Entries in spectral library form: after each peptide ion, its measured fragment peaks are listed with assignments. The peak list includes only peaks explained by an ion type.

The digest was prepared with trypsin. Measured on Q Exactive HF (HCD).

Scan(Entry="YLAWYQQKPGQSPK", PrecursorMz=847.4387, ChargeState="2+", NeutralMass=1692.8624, peakList=[(1417.717, 11, "y(12)+"), (1346.694, 10, "y(11)+"), (1160.607, 42, "y(10)+"), (997.541, 22, "y(9)+"), (980.521, 19, "y(9)-NH3+"), (979.536, 8, "y(9)-H2O+"), (869.486, 13, "y(8)+"), (852.458, 11, "y(8)-NH3+"), (851.474, 5, "y(8)-H2O+"), (765.910, 5, "y(13)++"), (741.425, 30, "y(7)+"), (723.411, 4, "y(7)-H2O+"), (709.367, 25, "y(12)++"), (697.342, 6, "b(5)+"), (673.847, 18, "y(11)++"), (613.332, 100, "y(6)+"), (595.321, 9, "y(6)-H2O+"), (580.809, 11, "y(10)++"), (534.272, 15, "b(4)+"), (516.279, 7, "y(5)+"), (506.276, 11, "a(4)+"), (498.267, 7, "y(5)-H2O+"), (490.763, 6, "y(9)-NH3++"), (490.270, 6, "y(9)-H2O++"), (421.187, 10, "int AWY"), (420.186, 6, "int YQQ"), (371.210, 4, "int LAW"), (370.173, 13, "int PGQS"), (350.148, 6, "int WY"), (348.192, 41, "b(3)+"), (331.198, 22, "y(3)+"), (322.155, 11, "int WY-CO"), (292.129, 11, "int YQ"), (283.140, 7, "int PGQ"), (277.155, 74, "b(2)+"), (258.124, 27, "int AW"), (257.162, 5, "int QK"), (257.125, 5, "int QQ"), (249.160, 71, "a(2)+"), (244.166, 42, "y(2)+"), (230.129, 14, "int AW-CO"), (226.155, 8, "y(2)-H2O+"), (159.092, 46, "W immonium"), (147.113, 11, "y(1)+"), (136.076, 69, "Y immonium"), (130.087, 5, "y(1)-NH3+"), (129.103, 25, "y(1)-H2O+"), (101.072, 7, "Q immonium")])
How sure: 99%